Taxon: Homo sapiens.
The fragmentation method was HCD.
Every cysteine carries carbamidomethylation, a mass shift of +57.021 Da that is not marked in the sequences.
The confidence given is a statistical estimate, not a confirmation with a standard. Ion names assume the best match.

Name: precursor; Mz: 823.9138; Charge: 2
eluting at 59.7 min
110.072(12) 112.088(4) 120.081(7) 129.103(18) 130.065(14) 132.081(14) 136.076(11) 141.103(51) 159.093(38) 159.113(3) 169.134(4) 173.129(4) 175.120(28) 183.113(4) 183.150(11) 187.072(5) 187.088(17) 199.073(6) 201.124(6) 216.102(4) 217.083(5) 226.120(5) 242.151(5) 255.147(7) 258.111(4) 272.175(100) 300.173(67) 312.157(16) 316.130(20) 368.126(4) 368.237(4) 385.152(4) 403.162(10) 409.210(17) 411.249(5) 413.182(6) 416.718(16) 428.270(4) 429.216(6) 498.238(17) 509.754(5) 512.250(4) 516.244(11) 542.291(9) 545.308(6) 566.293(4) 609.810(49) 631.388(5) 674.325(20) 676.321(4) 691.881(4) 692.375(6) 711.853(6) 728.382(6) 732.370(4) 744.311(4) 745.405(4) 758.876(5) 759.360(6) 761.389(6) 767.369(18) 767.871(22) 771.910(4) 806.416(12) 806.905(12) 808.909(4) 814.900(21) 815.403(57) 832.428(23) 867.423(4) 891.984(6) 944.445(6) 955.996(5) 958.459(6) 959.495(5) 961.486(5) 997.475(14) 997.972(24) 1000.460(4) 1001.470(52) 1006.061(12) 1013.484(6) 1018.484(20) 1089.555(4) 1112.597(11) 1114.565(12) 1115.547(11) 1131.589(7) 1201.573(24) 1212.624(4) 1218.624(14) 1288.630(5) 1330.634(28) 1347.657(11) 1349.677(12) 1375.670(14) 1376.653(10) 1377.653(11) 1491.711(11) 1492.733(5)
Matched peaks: 112.088 is immonium R-NH3 | 159.093 is immonium W | 173.129 is SL-CO internal | 175.120 is y1 | 183.113 is SL-H2O internal | 187.072 is GE internal | 199.073 is ES-H2O internal | 201.124 is SL internal | 217.083 is ES internal | 255.147 is y2-NH3 | 272.175 is y2 | 300.173 is b2 | 316.130 is WE internal | 385.152 is WES-H2O internal | 403.162 is WES internal | 411.249 is y3-NH3 | 416.718 is y6^2 | 428.270 is y3 | 429.216 is b3 | 498.238 is b4-H2O | 509.754 is y8^2 | 516.244 is b4 | 542.291 is y4-NH3 | 566.293 is y9^2 | 609.810 is y10^2 | 674.325 is y11^2 | 728.382 is y5-NH3 | 745.405 is y5 | 767.369 is y12^2 | 767.871 is y12^2 M+1 | 814.900 is precursor-H2O^2 | 815.403 is b7 | 832.428 is y6 | 944.445 is y7-NH3 | 961.486 is y7 | 1000.460 is y8-H2O | 1001.470 is y8-NH3 | 1018.484 is y8 | 1114.565 is y9-NH3 | 1131.589 is y9 | 1201.573 is y10-NH3 | 1218.624 is y10 | 1330.634 is y11-NH3 | 1347.657 is y11 | 1375.670 is b11
Candidate: LWESLGESWMRPR
Assignment confidence: 99%
Lower-ranked matches: nothing close
Modified residues: none; Elemental formula: C74H111N21O20S; Calculated mass: 1645.8035 Da; Error: +5.8 ppm; Intensity explained: 63%; Measured neutral mass: 1645.813 Da